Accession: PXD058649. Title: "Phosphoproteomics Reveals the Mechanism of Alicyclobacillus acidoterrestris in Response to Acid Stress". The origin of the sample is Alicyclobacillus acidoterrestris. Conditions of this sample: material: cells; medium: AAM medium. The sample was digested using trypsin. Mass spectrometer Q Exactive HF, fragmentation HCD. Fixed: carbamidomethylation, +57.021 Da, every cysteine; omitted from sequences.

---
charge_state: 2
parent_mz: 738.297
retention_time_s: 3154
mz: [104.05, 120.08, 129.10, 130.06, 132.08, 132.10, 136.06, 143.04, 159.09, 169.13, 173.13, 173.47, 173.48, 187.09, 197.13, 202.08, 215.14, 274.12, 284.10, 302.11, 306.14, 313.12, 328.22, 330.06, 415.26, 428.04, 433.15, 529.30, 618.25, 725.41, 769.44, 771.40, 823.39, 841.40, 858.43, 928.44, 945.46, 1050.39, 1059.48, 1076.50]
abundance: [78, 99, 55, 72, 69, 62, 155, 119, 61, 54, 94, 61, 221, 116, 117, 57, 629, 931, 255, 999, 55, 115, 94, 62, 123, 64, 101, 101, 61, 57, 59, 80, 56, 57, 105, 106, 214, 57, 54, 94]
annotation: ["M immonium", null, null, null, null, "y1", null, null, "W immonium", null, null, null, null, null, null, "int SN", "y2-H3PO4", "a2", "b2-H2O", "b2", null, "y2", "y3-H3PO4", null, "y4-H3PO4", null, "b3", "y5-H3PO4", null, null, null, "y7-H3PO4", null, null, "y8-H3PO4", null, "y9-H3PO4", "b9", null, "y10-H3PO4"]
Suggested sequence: DWMSSNQNSIT(ph)L
Estimated confidence: 99%
Elemental formula: C58H91N16O25PS
Matched intensity: 69%
Bond coverage: 5 of 11
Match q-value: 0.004
Source protein: Sugar porter family MFS transporter (K1I37_13800, T0CV73)
Organism: Alicyclobacillus acidoterrestris
Residues the ladder does not order: D1-W2, S4-S9